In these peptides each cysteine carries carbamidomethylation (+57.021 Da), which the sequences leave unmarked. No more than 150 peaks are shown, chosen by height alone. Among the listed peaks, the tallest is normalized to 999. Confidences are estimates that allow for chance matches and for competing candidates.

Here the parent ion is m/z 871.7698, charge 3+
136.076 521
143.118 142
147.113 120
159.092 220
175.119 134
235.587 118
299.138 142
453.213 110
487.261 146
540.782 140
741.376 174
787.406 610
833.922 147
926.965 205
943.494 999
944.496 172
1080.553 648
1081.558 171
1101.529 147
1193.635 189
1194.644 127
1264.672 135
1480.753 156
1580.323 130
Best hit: LGIQGYEWWSEALHGVSNVGPGTR, probability 90%
Elemental formula: C118H173N33O35
Monoisotopic mass: 2612.2772 Da
Precursor error: +4.0 ppm
Intensity explained: 86%
Cleavages seen: 11 of 23
Order taken from the database: L1-Q4, G5-E7, S10-E11, G15-V16, S17-V19, G20-T23
Labelled peaks: 175.119 is y1 +R, 487.261 is y5, 787.406 is y8 +SNV, 943.494 is y10 +GV, 1080.553 is y11 +H, 540.782 is y11^2, 1193.635 is y12 +L, 1264.672 is y13 +A, 1480.753 is y15 +SE, 833.922 is y16^2 +W, 926.965 is y17^2 +W, 1101.529 is y20^2 +GYE, 143.118 is a2, 136.076 is immonium Y, 159.092 is immonium W, 944.496 is y10 isotope, 1081.558 is y11 isotope, 1194.644 is y12 isotope

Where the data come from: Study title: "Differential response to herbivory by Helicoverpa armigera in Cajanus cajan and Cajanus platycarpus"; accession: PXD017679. The specimen is from Cajanus cajan. Experimental condition: material: leaf. The digest was prepared with trypsin. Instrument of acquisition: Q Exactive HF.